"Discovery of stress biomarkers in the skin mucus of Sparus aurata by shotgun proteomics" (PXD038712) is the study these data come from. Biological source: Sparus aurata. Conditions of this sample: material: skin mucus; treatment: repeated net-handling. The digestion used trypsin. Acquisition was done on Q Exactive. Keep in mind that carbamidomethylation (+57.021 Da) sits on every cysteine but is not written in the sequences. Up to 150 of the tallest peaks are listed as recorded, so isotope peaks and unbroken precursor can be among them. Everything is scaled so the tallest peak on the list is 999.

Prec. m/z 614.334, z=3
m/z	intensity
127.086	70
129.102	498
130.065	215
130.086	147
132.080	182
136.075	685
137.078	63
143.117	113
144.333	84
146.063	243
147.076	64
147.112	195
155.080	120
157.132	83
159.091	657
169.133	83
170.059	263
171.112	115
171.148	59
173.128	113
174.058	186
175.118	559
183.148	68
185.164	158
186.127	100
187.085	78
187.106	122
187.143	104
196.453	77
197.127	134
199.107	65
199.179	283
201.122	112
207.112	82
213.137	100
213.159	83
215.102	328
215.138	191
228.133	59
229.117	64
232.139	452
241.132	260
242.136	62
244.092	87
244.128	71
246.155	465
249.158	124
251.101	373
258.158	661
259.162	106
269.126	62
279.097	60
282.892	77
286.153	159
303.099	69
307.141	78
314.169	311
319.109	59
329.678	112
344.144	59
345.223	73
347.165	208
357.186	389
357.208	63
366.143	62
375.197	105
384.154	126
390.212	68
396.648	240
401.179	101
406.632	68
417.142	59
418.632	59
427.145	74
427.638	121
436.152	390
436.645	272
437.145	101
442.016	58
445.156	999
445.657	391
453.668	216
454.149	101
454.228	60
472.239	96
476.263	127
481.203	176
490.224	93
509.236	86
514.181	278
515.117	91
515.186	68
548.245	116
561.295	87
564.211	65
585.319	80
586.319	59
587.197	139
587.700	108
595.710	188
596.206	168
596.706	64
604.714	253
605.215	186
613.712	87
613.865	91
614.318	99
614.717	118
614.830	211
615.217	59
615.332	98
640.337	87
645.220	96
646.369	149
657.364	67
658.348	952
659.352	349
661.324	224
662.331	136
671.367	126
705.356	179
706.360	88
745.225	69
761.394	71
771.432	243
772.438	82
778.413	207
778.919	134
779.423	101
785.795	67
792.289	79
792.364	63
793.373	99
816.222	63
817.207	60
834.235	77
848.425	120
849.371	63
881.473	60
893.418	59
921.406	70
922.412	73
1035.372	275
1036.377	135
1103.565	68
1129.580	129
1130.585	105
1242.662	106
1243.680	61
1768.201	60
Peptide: WVDVVIDDKLPTIN(+0.98)GR, very high, 99%
Monoisotopic mass: 1839.9731 Da
Share of listed intensity explained: 26%
Backbone bonds with an ion: 11 of 15
Order not shown by the fragments: W1-V2, D7-K9, T12-I13
Ions assigned:
- imm(W), 159.091
- y1, 175.118
- y2, 232.139
- a2, 258.158
- a2 isotope, 259.162
- b2, 286.153
- int VDV, 314.169
- y6(2+), 329.678
- int IDD, 344.144
- y3, 347.165
- int DKL, 357.208
- b3, 401.179
- int IDDK, 472.239
- y5, 561.295
- y6-H2O, 640.337
- y6, 658.348
- y6 isotope, 659.352
- y12(2+), 671.367
- y7, 771.432
- y7 isotope, 772.438
- y14(2+), 778.413
- y14(2+) isotope, 778.919
- y14(2+) 2nd isotope, 779.423
- y10, 1129.580
- y10 isotope, 1130.585
- y11, 1242.662